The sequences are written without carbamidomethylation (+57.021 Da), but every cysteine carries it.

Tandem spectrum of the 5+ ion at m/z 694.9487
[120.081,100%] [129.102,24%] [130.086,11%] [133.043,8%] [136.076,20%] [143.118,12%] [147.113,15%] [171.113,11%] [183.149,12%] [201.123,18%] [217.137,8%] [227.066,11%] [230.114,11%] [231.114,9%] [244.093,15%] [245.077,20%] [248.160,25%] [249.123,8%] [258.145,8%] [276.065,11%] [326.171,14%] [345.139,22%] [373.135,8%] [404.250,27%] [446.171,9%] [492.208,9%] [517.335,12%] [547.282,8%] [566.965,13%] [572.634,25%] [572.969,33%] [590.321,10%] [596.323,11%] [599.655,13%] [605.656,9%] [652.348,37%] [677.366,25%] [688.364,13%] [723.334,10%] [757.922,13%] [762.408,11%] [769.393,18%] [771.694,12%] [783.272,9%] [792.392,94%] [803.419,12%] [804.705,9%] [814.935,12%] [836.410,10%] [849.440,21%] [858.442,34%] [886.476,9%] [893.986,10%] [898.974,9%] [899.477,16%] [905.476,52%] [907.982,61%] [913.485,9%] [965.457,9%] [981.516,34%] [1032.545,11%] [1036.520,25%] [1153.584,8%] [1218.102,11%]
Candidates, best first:
  [Carbamyl]-WAREHLEKPIPIDSVFTQDEMIDCIGVTK (weak)
Fragment matches:
[120.081,100%] [imm. F] [129.102,24%] [y1-H2O] [130.086,11%] [y1-NH3] [133.043,8%] [imm. C(cam)] [136.076,20%] [unknown] [143.118,12%] [IG-CO internal] [147.113,15%] [y1] [171.113,11%] [IG internal] [183.149,12%] [unknown] [201.123,18%] [VT internal] [217.137,8%] [unknown] [227.066,11%] [DE-H2O internal] [230.114,11%] [TQ internal] [231.114,9%] [FT-H2O internal] [244.093,15%] [QD internal] [245.077,20%] [DE internal] [248.160,25%] [y2] [249.123,8%] [FT internal] [258.145,8%] [EK internal] [276.065,11%] [DC internal] [326.171,14%] [PID internal] [345.139,22%] [TQD internal] [373.135,8%] [QDE internal] [404.250,27%] [y4] [446.171,9%] [DCIG internal] [492.208,9%] [FTQD internal] [517.335,12%] [y5] [547.282,8%] [b8^2] [566.965,13%] [unknown] [572.634,25%] [b14^3] [572.969,33%] [b14^3 13C] [590.321,10%] [unknown] [596.323,11%] [unknown] [599.655,13%] [unknown] [605.656,9%] [b15^3] [652.348,37%] [b10^2] [677.366,25%] [y6] [688.364,13%] [b17^3] [723.334,10%] [b5] [757.922,13%] [unknown] [762.408,11%] [unknown] [769.393,18%] [b19^3] [771.694,12%] [unknown] [783.272,9%] [unknown] [792.392,94%] [y7] [803.419,12%] [unknown] [804.705,9%] [unknown] [814.935,12%] [b13^2] [836.410,10%] [b6] [849.440,21%] [b14-H2O^2] [858.442,34%] [b14^2] [886.476,9%] [unknown] [893.986,10%] [unknown] [898.974,9%] [b15-H2O^2] [899.477,16%] [b15-NH3^2] [905.476,52%] [y8] [907.982,61%] [b15^2] [913.485,9%] [unknown] [965.457,9%] [b7] [981.516,34%] [b16^2] [1032.545,11%] [unknown] [1036.520,25%] [y9] [1153.584,8%] [b19^2] [1218.102,11%] [b20^2]

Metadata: The sample is from Trichoplusia ni. Experimental condition: strain: High Five cells; material: purified recombinant human UBR4/KCMF1/CALM1 complex with copurified insect proteins; extract: HisTrap affinity and size-exclusion purification. The digestion used trypsin. Instrument: Orbitrap Exploris 480 (fragmentation by HCD).